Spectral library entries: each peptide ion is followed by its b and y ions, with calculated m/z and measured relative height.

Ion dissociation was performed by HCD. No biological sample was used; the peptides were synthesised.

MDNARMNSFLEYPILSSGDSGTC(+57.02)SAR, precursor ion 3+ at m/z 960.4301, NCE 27
175.1190 ... 0.06 = y1
246.1561 ... 0.02 = y2
247.0747 ... 0.02 = b2
247.1130 ... 0.02 = y4²⁺
333.1881 ... 0.04 = y3
361.1176 ... 0.01 = b3
493.2188 ... 0.04 = y4
499.2038 ... 0.01 = y10²⁺
534.2235 ... 0.09 = b9²⁺
588.2559 ... 0.03 = b5
590.7655 ... 0.09 = b10²⁺
594.2664 ... 0.03 = y5
599.2618 ... 0.04 = y12²⁺
651.2879 ... 0.11 = y6
655.2868 ... 0.24 = b11²⁺
704.3303 ... 0.41 = y14²⁺
719.2963 ... 0.02 = b6
736.8185 ... 0.14 = b12²⁺
738.3199 ... 0.32 = y7
785.3448 ... 0.17 = b13²⁺
785.8619 ... 0.23 = y15²⁺
833.3393 ... 0.04 = b7
841.8869 ... 0.06 = b14²⁺
853.3469 ... 0.13 = y8
898.4290 ... 0.05 = b15²⁺
910.3683 ... 0.44 = y9
920.3713 ... 0.06 = b8
941.9449 ... 0.02 = b16²⁺
997.4003 ... 0.46 = y10
1067.4397 ... 0.20 = b9
1084.4324 ... 1.00 = y11
1180.5238 ... 0.16 = b10
1197.5165 ... 0.47 = y12
1309.5664 ... 0.58 = b11
1407.6533 ... 0.57 = y14
1472.6296 ... 0.52 = b12
1570.7166 ... 0.04 = y15
1682.7665 ... 0.05 = b14
1795.8506 ... 0.02 = b15

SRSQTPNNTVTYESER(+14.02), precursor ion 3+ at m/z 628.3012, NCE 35
189.1346 ... 0.13 = y1
244.1404 ... 0.03 = b2
280.6430 ... 0.01 = b5²⁺
318.1772 ... 0.02 = y2
329.1694 ... 0.01 = b6²⁺
331.1725 ... 0.02 = b3
386.1908 ... 0.01 = b7²⁺
405.2092 ... 0.18 = y3
443.2123 ... 0.04 = b8²⁺
459.2310 ... 0.10 = b4
493.7361 ... 0.14 = b9²⁺
534.2518 ... 0.26 = y4
560.2787 ... 0.45 = b5
697.3151 ... 0.32 = y5
771.3744 ... 0.20 = b7
798.3629 ... 1.00 = y6
885.4173 ... 0.14 = b8
897.4312 ... 0.32 = y7
898.4321 ... 0.09 = y15²⁺
986.4650 ... 0.10 = b9
998.4789 ... 0.06 = y8
1085.5334 ... 0.02 = b10
1112.5219 ... 0.03 = y9
1226.5648 ... 0.01 = y10

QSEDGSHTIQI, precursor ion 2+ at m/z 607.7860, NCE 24
132.1019 ... 0.32 = y1
216.0979 ... 0.18 = b2
260.1605 ... 0.74 = y2
345.1405 ... 0.05 = b3
373.2445 ... 0.05 = y3
421.6674 ... 0.03 = b8²⁺
478.2094 ... 0.13 = b9²⁺
542.2387 ... 1.00 = b10²⁺
611.3511 ... 0.05 = y5
698.3832 ... 0.05 = y6
741.2798 ... 0.05 = b7
755.4046 ... 0.16 = y7
842.3275 ... 0.08 = b8
870.4316 ... 0.21 = y8
955.4116 ... 0.50 = b9
999.4742 ... 0.26 = y9
1083.4701 ... 0.05 = b10
1086.5062 ... 0.16 = y10

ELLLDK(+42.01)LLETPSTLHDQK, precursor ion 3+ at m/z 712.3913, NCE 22
243.1339 ... 0.30 = b2
275.1714 ... 0.06 = y2
356.2180 ... 0.19 = b3
463.2405 ... 0.21 = y8²⁺
469.3021 ... 0.04 = b4
513.7643 ... 0.24 = y9²⁺
578.2856 ... 0.22 = y10²⁺
634.8277 ... 0.41 = y11²⁺
691.3698 ... 0.35 = y12²⁺
754.4345 ... 0.04 = b6
776.4225 ... 0.33 = y13²⁺
833.9360 ... 1.00 = y14²⁺
867.5186 ... 0.04 = b7
890.4780 ... 0.88 = y15²⁺
925.4738 ... 0.30 = y8
947.0200 ... 0.50 = y16²⁺
1026.5215 ... 0.04 = y9

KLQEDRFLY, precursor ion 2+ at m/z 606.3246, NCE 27
182.0812 ... 0.08 = y1
242.1863 ... 0.07 = b2
295.1652 ... 0.02 = y2
370.2449 ... 0.04 = b3
385.7114 ... 0.03 = b6²⁺
459.2456 ... 0.07 = b7²⁺
485.7351 ... 0.02 = y7²⁺
499.2875 ... 0.02 = b4
515.7877 ... 0.39 = b8²⁺
598.3348 ... 0.26 = y4
614.3144 ... 0.04 = b5
713.3617 ... 0.14 = y5
770.4155 ... 0.02 = b6
842.4043 ... 0.31 = y6
917.4839 ... 0.04 = b7
970.4629 ... 1.00 = y7
1030.5680 ... 0.06 = b8
1083.5470 ... 0.85 = y8

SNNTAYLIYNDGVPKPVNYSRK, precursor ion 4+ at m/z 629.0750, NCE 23
202.0822 ... 0.25 = b2
277.1583 ... 0.10 = y4²⁺
316.1252 ... 0.05 = b3
417.1729 ... 0.10 = b4
488.2100 ... 0.10 = b5
491.9318 ... 0.10 = y13³⁺
544.8142 ... 0.70 = y9²⁺
546.2863 ... 0.50 = y14³⁺
583.9810 ... 0.20 = y15³⁺
594.3484 ... 0.05 = y10²⁺
621.6756 ... 0.30 = y16³⁺
622.8591 ... 0.60 = y11²⁺
651.2733 ... 0.15 = b6
676.0301 ... 0.40 = y17³⁺
680.3726 ... 0.50 = y12²⁺
699.7091 ... 0.15 = y18³⁺
733.3917 ... 0.15 = y19³⁺
737.3940 ... 0.95 = y13²⁺
764.3574 ... 0.30 = b7
771.4059 ... 0.15 = y20³⁺
818.9257 ... 1.00 = y14²⁺
863.4734 ... 0.05 = y7
875.4678 ... 0.40 = y15²⁺
877.4414 ... 0.25 = b8
932.0098 ... 0.15 = y16²⁺
1013.5414 ... 0.10 = y17²⁺
1088.6211 ... 0.05 = y9

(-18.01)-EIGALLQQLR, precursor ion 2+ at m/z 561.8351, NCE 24
175.1190 ... 0.15 = y1
225.1234 ... 0.03 = b2
282.1448 ... 0.16 = b3
288.2030 ... 0.13 = y2
329.2057 ... 0.03 = y5²⁺
353.1819 ... 0.91 = b4
385.7478 ... 0.15 = y6²⁺
416.2616 ... 0.30 = y3
421.2664 ... 0.03 = y7²⁺
449.7771 ... 0.10 = y8²⁺
466.2660 ... 0.73 = b5
544.3202 ... 0.89 = y4
579.3501 ... 0.23 = b6
657.4042 ... 1.00 = y5
707.4086 ... 0.03 = b7
770.4883 ... 0.46 = y6
835.4672 ... 0.04 = b8
898.5469 ... 0.02 = y8
948.5513 ... 0.04 = b9

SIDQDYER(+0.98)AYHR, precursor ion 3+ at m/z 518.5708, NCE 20
201.1234 ... 0.17 = b2
316.1503 ... 0.02 = b3
475.2412 ... 0.01 = y3
498.2383 ... 0.02 = y7²⁺
546.2783 ... 0.01 = y4
555.7518 ... 0.04 = y8²⁺
619.7811 ... 0.06 = y9²⁺
677.2946 ... 1.00 = y10²⁺
733.8366 ... 0.01 = y11²⁺

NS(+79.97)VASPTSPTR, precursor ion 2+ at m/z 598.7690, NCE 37
175.1190 ... 0.09 = y1
276.1666 ... 0.02 = y2
282.0486 ... 0.10 = b2
329.6796 ... 0.09 = y6²⁺
373.2194 ... 0.13 = y3
381.1170 ... 0.03 = b3
460.2514 ... 0.10 = y4
561.2991 ... 0.09 = y5
658.3519 ... 0.93 = y6
745.3839 ... 0.72 = y7
816.4210 ... 1.00 = y8
915.4894 ... 0.11 = y9

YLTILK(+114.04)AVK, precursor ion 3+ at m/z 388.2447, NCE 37
147.1128 ... 1.00 = y1
246.1812 ... 0.50 = y2
277.1547 ... 0.62 = b2
317.2183 ... 0.98 = y3
378.2024 ... 0.32 = b3
491.2864 ... 0.03 = b4
559.3562 ... 0.66 = y4
672.4403 ... 0.67 = y5
785.5244 ... 0.11 = y6
886.5720 ... 0.04 = y7

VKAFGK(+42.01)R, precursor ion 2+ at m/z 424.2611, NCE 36
175.1190 ... 0.38 = y1
228.1707 ... 0.04 = b2
299.2078 ... 0.04 = b3
345.2245 ... 0.08 = y2
374.7269 ... 0.07 = y6²⁺
402.2459 ... 0.13 = y3
549.3143 ... 0.34 = y4
620.3515 ... 1.00 = y5
748.4464 ... 0.06 = y6

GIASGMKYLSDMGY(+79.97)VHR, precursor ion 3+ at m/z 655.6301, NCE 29
171.1128 ... 0.32 = b2
175.1190 ... 0.12 = y1
242.1499 ... 0.11 = b3
312.1779 ... 0.05 = y2
329.1819 ... 0.02 = b4
356.1523 ... 0.09 = y5²⁺
411.2463 ... 0.06 = y3
421.6726 ... 0.13 = y6²⁺
479.1861 ... 0.05 = y7²⁺
522.7021 ... 0.06 = y8²⁺
562.2762 ... 0.02 = b11²⁺
654.2759 ... 0.08 = y4
656.3073 ... 0.09 = b13²⁺
660.7758 ... 0.02 = y10²⁺
711.2974 ... 0.44 = y5
724.8232 ... 0.09 = y11²⁺
790.3435 ... 0.05 = y12²⁺
808.4022 ... 0.10 = b8
818.8542 ... 0.21 = y13²⁺
842.3379 ... 0.18 = y6
862.3702 ... 0.45 = y14²⁺
897.8888 ... 1.00 = y15²⁺
921.4863 ... 0.04 = b9
954.4308 ... 0.04 = y16²⁺
957.3648 ... 0.11 = y7
1044.3969 ... 0.22 = y8
1123.5452 ... 0.16 = b11
1157.4810 ... 0.09 = y9
1320.5442 ... 0.09 = y10

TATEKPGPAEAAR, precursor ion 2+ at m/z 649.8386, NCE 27
173.0921 ... 0.05 = b2
175.1190 ... 0.02 = y1
274.1397 ... 0.05 = b3
317.1932 ... 0.03 = y3
403.1823 ... 0.12 = b4
448.7511 ... 0.11 = y9²⁺
513.2723 ... 0.07 = y10²⁺
531.2773 ... 0.07 = b5
563.7962 ... 0.12 = y11²⁺
599.3148 ... 0.03 = y12²⁺
614.3256 ... 0.02 = y6
628.3301 ... 0.03 = b6
671.3471 ... 0.05 = y7
768.3999 ... 1.00 = y8
896.4948 ... 0.07 = y9
982.4840 ... 0.01 = b10
1025.5375 ... 0.03 = y10
1126.5851 ... 0.02 = y11